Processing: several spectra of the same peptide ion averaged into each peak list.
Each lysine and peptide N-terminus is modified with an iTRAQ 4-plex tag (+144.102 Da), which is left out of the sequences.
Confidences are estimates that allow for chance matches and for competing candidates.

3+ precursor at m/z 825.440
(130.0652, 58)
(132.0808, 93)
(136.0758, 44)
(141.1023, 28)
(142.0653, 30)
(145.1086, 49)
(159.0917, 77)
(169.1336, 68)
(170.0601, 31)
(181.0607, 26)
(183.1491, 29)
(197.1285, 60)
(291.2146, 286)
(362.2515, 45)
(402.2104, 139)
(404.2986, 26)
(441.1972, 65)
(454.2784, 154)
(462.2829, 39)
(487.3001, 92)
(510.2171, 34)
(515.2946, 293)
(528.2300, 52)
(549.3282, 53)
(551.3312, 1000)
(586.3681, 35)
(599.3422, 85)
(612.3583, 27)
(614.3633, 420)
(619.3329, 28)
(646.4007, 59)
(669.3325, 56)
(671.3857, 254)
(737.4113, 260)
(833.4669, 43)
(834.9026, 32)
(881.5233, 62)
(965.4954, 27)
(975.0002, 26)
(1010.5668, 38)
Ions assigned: y1 +K 291.2146, y2 +Y 454.2784, y3 +P 551.3312, y4 +W 737.4113, b2 +EQ 402.2104, b3 +I 515.2946, b4 +V 614.3633, b5 +G 671.3857, b7 +PL 881.5233, b8 +E 1010.5668, y5-NH3 833.4669, a3 487.3001, a4 586.3681, internal PV-CO 169.1336, internal PV 197.1285, internal PVED 441.1972, internal PVEDS 528.2300, Imm-Y 136.0758, Imm-W 159.0917, tag ion 145.1086
Candidate: EQIVGPLESPVEDSLWPYK, secure
Modified residues: only the fixed ones
Theoretical neutral mass: 2473.2984 Da
Bonds covered: 10 of 18

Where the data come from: Species: Plasmodium falciparum. Precursors were fragmented using HCD.